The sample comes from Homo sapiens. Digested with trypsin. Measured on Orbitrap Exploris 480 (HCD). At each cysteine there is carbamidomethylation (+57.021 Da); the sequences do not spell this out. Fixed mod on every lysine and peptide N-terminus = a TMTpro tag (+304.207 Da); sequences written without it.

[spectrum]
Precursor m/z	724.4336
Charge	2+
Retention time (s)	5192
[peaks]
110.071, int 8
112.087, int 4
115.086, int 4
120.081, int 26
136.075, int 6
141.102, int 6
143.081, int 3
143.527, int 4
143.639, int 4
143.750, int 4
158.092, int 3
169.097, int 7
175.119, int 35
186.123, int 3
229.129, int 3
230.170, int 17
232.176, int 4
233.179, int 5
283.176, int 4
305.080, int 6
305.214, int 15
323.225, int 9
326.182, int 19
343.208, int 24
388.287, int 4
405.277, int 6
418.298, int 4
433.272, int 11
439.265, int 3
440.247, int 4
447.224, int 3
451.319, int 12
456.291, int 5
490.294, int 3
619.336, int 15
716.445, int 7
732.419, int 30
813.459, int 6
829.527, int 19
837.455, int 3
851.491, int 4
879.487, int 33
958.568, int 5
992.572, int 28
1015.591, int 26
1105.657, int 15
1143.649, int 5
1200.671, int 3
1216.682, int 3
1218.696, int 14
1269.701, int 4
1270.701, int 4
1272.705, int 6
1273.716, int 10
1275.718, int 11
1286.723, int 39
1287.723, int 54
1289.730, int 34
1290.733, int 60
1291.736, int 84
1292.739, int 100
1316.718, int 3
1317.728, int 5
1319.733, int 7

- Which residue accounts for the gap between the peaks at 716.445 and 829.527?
  The distance between the peaks is 113.082, which fits the residue mass of leucine or isoleucine (L/I), 113.084.

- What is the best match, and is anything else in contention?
  QGEIFLLPAR 99%

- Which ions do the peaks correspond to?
  * 175.12 = y1
* 879.49 = b5
* 732.42 = b4
* 992.57 = b6
* 120.08 = imm(F)
* 1015.59 = y9
* 343.21 = y3
* 829.53 = y7
* 326.18 = y3-NH3
* 619.34 = b3
* 1105.66 = b7
* 305.21 = cleaved tag
* 433.27 = b1
* 716.45 = y6
* 405.28 = a1
* 456.29 = y4
* 958.57 = y8
* 112.09 = imm(R-NH3)
* 851.49 = a5
* 490.29 = b2
* 229.13 = y2-NH3
* 439.27 = y4-NH3
* 447.22 = internal-GEIF
* 158.09 = y1-NH3